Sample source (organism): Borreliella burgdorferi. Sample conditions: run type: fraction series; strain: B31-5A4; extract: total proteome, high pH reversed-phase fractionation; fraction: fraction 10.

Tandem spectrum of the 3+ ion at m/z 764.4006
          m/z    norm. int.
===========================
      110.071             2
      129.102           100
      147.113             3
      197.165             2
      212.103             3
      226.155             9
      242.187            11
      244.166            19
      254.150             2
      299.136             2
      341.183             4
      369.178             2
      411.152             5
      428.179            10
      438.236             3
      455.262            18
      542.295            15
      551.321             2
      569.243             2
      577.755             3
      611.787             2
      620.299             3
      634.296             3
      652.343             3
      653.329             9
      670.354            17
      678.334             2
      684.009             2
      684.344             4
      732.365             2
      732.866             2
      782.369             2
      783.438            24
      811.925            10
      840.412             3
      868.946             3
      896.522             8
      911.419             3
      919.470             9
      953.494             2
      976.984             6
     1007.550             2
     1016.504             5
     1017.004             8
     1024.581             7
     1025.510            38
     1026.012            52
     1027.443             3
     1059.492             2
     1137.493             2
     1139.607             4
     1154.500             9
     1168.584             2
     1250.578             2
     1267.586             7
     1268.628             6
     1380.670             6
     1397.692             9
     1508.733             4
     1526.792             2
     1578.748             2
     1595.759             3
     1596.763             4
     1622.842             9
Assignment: IKPN(deam)TNPKEEDQIIQSPNPK [98%]
Chemical formula: C99H163N27O35
Error: -0.2 ppm
Bond coverage: 15 of 19
Neutral mass: 2290.180 Da
Residues the ladder does not order: I1-K2, P7-K8, P17-N18
Explained peaks:
| m/z | ion |
|---|---|
| 129.102 | y1-H2O |
| 1026.012 | y18^2+ M+1 |
| 1025.510 | y18^2+ |
| 783.438 | y7 |
| 244.166 | y2 |
| 455.262 | y4 |
| 670.354 | y6 |
| 542.295 | y5 |
| 242.187 | b2 |
| 811.925 | y14^2+ |
| 428.179 | PN(deam)TN internal |
| 919.470 | y16^2+ |
| 653.329 | y6-NH3 |
| 1397.692 | y12 |
| 226.155 | y2-H2O |
| 1622.842 | y14 |
| 1017.004 | y18-NH3^2+ |
| 896.522 | y8 |
| 1024.581 | y9 |
| 976.984 | y17^2+ |
| 1380.670 | y12-NH3 |
| 1016.504 | y18-H2O^2+ |
| 1139.607 | y10 |
| 341.183 | y3-NH3 |
| 684.344 | y18^3+ M+1 |
| 212.103 | NP internal |
| 868.946 | y15^2+ |
| 147.113 | y1 |
| 438.236 | y4-NH3 |
| 1007.550 | y9-NH3 |
| 684.009 | y18^3+ |
| 299.136 | SPN internal |